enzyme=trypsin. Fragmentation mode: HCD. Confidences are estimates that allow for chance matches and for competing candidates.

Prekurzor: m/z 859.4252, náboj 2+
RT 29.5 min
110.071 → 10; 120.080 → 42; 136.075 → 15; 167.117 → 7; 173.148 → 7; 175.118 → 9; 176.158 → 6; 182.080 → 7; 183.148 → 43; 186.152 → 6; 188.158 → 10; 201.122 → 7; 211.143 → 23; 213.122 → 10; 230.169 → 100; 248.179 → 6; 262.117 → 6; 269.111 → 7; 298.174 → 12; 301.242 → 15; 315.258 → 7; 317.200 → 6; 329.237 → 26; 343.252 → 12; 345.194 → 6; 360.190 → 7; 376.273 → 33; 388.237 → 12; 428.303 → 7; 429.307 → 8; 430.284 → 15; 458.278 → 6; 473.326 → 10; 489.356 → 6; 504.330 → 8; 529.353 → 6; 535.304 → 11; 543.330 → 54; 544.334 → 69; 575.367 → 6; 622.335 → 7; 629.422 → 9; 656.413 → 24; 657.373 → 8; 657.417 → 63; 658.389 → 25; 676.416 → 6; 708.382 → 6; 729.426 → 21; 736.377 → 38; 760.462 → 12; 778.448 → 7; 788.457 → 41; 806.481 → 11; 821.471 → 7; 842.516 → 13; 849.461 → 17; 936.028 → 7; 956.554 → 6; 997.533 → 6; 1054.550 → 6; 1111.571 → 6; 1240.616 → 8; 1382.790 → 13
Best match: (tmt)-SAFSNLFGGEPLSY
Match confidence: tentative, 60%
Competing matches: -
Peak assignments:
| m/z | ion |
|---|---|
| 230.17 | tag ion |
| 120.08 | imm. F |
| 736.38 | b5 |
| 849.46 | b6 |
| 136.08 | imm. Y |
| 388.24 | b2 |
| 535.30 | b3 |
| 821.47 | a6 |
| 269.11 | y2 |
| 622.34 | b4 |
| 182.08 | y1 |
| 317.20 | b1 |
| 708.38 | a5 |